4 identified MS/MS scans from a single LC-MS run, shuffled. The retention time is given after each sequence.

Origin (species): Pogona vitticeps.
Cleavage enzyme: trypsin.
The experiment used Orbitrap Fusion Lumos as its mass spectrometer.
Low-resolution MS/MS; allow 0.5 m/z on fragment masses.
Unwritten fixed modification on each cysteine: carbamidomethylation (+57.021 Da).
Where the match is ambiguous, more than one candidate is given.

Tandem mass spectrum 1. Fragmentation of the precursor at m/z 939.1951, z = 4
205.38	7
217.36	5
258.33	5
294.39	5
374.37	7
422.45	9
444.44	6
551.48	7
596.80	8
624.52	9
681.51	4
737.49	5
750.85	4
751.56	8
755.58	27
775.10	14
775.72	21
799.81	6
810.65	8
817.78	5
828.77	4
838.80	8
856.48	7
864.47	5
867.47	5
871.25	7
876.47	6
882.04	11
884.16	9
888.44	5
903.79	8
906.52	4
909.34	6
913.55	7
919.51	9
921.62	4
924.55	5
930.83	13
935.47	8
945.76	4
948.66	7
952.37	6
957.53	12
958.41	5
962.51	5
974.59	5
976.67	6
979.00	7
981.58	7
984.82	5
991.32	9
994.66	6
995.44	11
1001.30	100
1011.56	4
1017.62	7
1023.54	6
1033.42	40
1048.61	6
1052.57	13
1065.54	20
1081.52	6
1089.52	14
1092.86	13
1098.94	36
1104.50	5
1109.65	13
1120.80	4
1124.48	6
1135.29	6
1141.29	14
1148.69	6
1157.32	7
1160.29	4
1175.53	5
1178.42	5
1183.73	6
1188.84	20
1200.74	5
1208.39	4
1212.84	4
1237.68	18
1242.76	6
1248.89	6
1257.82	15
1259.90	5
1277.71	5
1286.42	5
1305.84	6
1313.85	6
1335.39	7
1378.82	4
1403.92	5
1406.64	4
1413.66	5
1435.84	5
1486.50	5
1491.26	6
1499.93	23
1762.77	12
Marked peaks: {"205.38": "y2", "755.58": "y7", "374.37": "b3", "624.52": "b5", "681.51": "b6", "810.65": "b7", "924.55": "b9", "981.58": "b10", "1052.57": "b11", "1109.65": "b12", "1237.68": "b13", "1065.54": "b32 3+", "1141.29": "b34 3+", "737.49": "y7-H2O", "906.52": "b9-H2O"}
Proposed sequence: LMELHGEGGGAGKPSGDETGAKVERADGYEPPVQESV (confidence 99%)
RT (min): 45.9

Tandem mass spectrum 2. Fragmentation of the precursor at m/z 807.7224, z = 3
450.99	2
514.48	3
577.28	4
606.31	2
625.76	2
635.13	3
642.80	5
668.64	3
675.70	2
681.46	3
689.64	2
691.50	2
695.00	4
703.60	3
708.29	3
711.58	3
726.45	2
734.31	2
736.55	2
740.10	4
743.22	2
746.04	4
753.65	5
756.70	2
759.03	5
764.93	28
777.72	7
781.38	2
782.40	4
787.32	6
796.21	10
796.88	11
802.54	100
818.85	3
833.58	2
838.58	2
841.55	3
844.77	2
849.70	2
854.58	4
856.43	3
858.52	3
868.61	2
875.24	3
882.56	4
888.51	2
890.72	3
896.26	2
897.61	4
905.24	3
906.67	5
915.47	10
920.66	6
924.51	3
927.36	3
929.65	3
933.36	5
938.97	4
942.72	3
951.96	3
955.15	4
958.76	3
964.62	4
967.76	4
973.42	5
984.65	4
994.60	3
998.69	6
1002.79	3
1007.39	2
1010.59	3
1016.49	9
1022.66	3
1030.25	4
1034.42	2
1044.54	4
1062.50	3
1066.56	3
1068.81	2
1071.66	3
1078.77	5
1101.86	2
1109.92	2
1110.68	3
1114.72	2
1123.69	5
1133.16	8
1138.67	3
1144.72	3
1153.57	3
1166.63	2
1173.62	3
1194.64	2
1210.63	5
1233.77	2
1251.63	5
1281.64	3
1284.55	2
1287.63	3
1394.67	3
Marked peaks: {"858.52": "y6", "915.47": "y7", "1016.49": "y8", "1153.57": "y9", "1210.63": "y10", "1281.64": "y11", "1394.67": "y12", "764.93": "y20 3+"}
Proposed sequence: EGNVRVSRELAGHTGYLSCCR (confidence 99%)
RT (min): 43.5

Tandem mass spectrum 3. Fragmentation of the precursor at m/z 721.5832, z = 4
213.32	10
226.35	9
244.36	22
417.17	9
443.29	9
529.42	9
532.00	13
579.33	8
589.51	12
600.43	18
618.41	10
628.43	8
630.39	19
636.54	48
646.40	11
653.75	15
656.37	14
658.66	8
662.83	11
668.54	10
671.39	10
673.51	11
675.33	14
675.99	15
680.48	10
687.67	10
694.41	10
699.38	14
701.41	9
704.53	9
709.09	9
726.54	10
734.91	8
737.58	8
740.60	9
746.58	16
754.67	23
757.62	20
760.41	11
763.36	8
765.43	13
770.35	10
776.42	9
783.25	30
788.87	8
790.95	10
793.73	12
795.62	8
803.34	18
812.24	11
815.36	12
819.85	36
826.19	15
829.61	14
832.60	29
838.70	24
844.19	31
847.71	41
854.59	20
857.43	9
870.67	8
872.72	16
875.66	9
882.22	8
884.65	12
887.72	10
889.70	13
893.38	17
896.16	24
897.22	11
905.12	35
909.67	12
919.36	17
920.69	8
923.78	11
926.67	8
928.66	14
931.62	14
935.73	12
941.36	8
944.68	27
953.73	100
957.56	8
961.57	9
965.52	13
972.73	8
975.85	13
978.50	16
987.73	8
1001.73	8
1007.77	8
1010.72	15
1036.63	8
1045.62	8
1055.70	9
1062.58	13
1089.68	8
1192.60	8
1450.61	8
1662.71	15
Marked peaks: {"244.36": "y2", "579.33": "y5", "832.60": "y7", "961.57": "y8", "1062.58": "y9", "532.00": "y9 2+", "589.51": "y10 2+", "783.25": "y13 2+", "847.71": "y14 2+", "905.12": "y15 2+", "953.73": "y16 2+", "1010.72": "y17 2+", "646.40": "b6", "978.50": "b9", "1045.62": "y9-NH3", "1001.73": "y17-H2O 2+", "628.43": "b6-H2O", "699.38": "b7-H2O", "944.68": "y8-NH3 or y16-H2O 2+"}
Proposed sequence: VSVCAEAFNPDEEEEDTEPRVVHPK (confidence 99%)
RT (min): 47.7

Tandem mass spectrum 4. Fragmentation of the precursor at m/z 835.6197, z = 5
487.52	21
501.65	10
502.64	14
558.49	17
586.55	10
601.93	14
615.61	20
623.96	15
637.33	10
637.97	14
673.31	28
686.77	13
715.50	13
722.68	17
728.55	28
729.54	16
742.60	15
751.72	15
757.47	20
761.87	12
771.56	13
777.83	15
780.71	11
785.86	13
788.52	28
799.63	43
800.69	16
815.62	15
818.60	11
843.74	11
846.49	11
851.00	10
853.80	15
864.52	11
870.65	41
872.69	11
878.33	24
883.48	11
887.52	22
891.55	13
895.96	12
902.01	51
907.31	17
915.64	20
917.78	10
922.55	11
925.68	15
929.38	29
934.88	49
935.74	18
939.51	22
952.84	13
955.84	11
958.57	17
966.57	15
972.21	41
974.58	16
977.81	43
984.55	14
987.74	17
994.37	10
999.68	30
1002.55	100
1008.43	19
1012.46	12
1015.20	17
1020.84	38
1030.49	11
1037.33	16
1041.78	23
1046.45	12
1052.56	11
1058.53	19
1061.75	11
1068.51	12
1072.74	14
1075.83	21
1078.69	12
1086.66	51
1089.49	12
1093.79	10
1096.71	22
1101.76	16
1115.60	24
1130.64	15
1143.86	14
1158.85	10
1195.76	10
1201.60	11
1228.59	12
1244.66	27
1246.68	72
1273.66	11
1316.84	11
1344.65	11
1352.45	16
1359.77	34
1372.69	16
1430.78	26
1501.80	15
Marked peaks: {"615.61": "y5", "728.55": "y6", "799.63": "y7", "870.65": "y8", "999.68": "y9", "1086.66": "y10", "1246.68": "y11", "1359.77": "y12", "1430.78": "y13", "1501.80": "y14", "1316.84": "y25 2+", "1352.45": "y26 2+", "902.01": "y26 3+", "934.88": "y27 3+", "977.81": "y28 3+", "1020.84": "y29 3+", "673.31": "b6", "788.52": "b7", "887.52": "b8", "1002.55": "b9", "1115.60": "b10", "1244.66": "b11", "984.55": "b9-H2O", "974.58": "a9", "558.49": "b10 2+ or b5", "1372.69": "b12 or b26 2+", "729.54": "y6 M+1", "800.69": "y7 M+1"}
Proposed sequence: NMKLADDVDLEQVANETHGHVGADLAALCSEAALQAIRK (confidence 99%)
RT (min): 60.7